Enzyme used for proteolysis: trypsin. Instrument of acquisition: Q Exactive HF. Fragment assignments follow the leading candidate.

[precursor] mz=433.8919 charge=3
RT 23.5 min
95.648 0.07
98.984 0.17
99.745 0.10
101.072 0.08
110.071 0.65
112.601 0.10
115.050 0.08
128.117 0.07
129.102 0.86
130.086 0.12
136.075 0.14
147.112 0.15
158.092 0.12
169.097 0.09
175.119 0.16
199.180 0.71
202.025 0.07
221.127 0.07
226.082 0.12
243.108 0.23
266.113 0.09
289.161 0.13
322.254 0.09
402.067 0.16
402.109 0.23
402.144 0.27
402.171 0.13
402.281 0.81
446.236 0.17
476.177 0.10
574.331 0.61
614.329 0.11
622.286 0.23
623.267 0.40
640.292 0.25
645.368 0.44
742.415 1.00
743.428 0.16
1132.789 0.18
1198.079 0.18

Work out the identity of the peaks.
y1 +K (147.112), y3 +VR (402.281), y5 +GD (574.331), y6 +A (645.368), y7 +P (742.415), b2 +NQ (243.108), y1-18 (129.102), y1-17 (130.086), b2-17 (226.082), imm. Q (101.072)

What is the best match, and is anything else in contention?
#1 NQVTDPAGDVRK (firm)

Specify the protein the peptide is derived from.
Fas-associated factor-related (G4V6D7), residues 132 to 143.

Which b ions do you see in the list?
b2.